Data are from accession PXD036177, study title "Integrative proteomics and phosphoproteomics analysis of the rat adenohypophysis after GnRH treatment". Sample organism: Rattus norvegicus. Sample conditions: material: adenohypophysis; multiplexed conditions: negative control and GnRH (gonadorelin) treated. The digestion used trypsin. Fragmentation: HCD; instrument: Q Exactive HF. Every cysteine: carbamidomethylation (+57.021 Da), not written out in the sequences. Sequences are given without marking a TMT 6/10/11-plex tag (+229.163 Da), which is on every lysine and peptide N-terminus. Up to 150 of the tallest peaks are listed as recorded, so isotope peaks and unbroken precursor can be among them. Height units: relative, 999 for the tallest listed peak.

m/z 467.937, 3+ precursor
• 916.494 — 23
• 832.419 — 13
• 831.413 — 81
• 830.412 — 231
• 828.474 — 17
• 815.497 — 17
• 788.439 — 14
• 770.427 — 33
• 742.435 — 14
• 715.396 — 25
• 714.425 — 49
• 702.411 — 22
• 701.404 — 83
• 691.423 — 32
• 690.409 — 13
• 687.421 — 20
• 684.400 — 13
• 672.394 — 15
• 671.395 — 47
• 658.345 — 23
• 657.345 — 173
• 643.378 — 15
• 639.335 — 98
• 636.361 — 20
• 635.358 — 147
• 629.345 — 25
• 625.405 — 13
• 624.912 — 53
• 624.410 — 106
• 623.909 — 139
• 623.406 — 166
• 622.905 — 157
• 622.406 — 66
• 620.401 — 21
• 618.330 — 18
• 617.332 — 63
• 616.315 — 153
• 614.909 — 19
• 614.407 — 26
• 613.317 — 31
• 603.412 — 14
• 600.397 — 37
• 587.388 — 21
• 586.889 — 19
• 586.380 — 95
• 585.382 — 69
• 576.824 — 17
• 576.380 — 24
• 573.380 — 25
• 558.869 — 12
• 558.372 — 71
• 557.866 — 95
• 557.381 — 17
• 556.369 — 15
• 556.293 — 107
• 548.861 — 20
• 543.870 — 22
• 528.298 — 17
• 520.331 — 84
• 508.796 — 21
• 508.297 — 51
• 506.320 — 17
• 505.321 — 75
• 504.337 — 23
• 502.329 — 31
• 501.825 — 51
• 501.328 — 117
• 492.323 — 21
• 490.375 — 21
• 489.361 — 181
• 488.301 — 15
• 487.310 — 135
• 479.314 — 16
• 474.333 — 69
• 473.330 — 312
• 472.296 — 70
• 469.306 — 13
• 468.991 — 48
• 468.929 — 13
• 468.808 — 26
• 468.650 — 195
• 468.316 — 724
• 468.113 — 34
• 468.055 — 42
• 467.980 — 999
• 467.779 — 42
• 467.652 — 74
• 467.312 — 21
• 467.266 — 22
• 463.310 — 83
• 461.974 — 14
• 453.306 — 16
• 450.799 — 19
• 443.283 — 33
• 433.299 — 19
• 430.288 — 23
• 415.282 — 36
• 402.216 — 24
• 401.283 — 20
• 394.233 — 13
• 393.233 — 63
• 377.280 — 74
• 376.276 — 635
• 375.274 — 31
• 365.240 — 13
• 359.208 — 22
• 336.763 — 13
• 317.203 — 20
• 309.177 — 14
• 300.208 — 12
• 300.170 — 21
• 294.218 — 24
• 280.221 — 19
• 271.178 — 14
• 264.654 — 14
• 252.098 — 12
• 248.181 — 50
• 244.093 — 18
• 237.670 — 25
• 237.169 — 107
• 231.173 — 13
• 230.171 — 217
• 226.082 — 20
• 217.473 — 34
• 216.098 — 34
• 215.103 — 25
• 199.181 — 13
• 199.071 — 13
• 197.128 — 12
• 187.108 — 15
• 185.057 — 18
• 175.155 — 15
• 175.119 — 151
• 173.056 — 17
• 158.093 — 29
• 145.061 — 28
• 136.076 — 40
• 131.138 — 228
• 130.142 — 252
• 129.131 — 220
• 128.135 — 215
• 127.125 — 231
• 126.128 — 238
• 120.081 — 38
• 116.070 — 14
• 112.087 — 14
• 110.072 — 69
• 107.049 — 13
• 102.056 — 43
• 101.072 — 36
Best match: GDVDVDVPK [0.95]
Modified residues: only the fixed ones
Molecular formula: C56[13C]8H106N12[15N]2O20
From protein: AHNAK nucleoprotein (Ahnak, A0ABK0LFP9)
Observed mass: 1400.789 Da
Explained peaks: reporter at 126.128, reporter at 127.125, reporter at 128.135, reporter at 129.131, reporter at 130.142, reporter at 131.138, intact tag at 230.171, intact tag iso1 at 231.173, y2^2 at 237.169, y2^2 iso1 at 237.670, y1 at 376.276, y1 iso1 at 377.280, b2 at 402.216, y2 at 473.330, y2 iso1 at 474.333, b4 at 616.315, y4 at 687.421, p^2 at 701.404, b6 at 830.412, b6 iso1 at 831.413, b6 iso2 at 832.419